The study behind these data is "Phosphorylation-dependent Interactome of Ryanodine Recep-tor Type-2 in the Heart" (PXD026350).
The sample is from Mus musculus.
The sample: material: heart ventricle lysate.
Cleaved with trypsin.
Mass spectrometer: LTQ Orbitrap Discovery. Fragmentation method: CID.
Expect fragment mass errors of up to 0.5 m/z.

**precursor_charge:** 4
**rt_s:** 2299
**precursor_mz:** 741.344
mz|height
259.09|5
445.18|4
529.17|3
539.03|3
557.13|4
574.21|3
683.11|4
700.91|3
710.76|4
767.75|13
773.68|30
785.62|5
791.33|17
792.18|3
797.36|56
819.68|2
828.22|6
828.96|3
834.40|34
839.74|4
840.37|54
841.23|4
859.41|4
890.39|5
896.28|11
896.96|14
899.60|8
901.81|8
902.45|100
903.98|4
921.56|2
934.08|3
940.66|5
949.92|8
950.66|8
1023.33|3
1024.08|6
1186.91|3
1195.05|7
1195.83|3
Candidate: (cam)-SNWEAGNTFTC(cam)SVLHEGLHNHHTEK
Match probability: 40%
Runners-up: anything else - 60%
Identified fragments: 445.18 b3, 557.13 b4-NH3, 574.21 b4, 773.68 y20+++, 791.33 y21-H2O+++, 797.36 y21+++, 819.68 y14++, 840.37 y22+++, 896.28 y23-H2O+++ or b23+++, 899.60 y15++, 902.45 y7, 949.92 y16++, 1195.05 y21++